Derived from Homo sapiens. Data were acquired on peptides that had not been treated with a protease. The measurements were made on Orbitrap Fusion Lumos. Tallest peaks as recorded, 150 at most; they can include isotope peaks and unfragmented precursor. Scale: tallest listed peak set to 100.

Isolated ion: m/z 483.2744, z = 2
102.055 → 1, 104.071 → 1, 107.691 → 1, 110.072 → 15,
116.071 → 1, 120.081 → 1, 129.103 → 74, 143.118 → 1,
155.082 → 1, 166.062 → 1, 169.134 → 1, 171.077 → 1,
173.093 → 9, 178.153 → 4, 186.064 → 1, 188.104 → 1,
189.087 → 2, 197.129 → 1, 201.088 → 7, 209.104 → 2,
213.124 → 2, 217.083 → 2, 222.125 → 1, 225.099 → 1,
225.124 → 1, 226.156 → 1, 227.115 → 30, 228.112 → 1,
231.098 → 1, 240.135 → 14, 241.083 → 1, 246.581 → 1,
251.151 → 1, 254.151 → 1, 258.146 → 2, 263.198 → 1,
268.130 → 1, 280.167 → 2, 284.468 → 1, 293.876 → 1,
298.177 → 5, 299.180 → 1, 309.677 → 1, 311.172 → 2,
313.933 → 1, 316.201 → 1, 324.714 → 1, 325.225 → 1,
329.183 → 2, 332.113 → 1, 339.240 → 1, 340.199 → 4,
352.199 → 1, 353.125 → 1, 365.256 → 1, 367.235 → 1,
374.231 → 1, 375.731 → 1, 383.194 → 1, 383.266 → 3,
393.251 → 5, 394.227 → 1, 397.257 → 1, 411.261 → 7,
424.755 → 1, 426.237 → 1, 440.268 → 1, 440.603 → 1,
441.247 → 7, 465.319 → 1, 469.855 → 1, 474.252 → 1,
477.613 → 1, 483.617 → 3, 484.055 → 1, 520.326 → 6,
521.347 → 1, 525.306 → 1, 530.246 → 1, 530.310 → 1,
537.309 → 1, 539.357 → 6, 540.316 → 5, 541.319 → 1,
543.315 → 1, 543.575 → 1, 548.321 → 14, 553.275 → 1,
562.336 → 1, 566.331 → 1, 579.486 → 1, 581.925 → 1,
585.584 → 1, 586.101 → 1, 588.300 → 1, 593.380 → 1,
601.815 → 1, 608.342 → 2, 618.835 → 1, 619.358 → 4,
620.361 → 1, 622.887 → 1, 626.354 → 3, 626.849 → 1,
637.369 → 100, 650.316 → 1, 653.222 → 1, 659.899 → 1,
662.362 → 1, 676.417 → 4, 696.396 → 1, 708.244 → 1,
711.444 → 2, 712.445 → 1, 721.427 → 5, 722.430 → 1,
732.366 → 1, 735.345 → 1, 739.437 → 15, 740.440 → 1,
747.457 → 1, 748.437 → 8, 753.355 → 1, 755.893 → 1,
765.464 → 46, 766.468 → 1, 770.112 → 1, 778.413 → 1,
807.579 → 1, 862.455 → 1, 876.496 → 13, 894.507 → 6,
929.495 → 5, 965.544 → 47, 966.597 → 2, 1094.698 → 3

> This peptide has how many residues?
Peptide length = 9 residues.

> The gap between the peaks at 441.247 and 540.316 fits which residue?
For a gap of 99.069, the match is valine (V), with residue mass 99.068.

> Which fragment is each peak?
637.369: y6
965.544: p
765.464: y7
227.115: y2
739.437: b7
110.072: H immonium
548.321: internal-PVTIH
240.135: internal-EK-H2O
876.496: b8
173.093: a2
748.437: y7-NH3
441.247: y4
201.088: b2
411.261: internal-PVTI
894.507: y8
540.316: y5
298.177: internal-PVT
721.427: b7-H2O
340.199: y3
619.358: y6-H2O
626.354: b6
311.172: b3-H2O
280.167: internal-PVT-H2O
258.146: internal-EK
711.444: a7
209.104: y2-H2O
608.342: b6-H2O
329.183: b3
102.055: E immonium
426.237: b4
251.151: internal-IH
197.129: internal-PV
374.231: y7-H2O^2
525.306: b5
352.199: internal-TIH
169.134: internal-PV-CO
747.457: y7-H2O
226.156: internal-KP
325.225: internal-KPV
254.151: b5-H2O^2
766.468: y7+i
722.430: b7-H2O+i
620.361: y6-H2O+i
712.445: a7+i
740.440: b7+i
299.180: internal-PVT+i
541.319: y5+i

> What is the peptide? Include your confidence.
AEKPVTIHA, very strong

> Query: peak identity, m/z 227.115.
That peak, m/z 227.115, is y2: the last 2 residues (HA), charge 1+.

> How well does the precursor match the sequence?
We calculate m/z 483.2744, so the error is +0.1 ppm.

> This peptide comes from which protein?
Insulin-like growth factor 2 mRNA-binding protein 2 (IGF2BP2, Q9Y6M1), residues 238 to 246.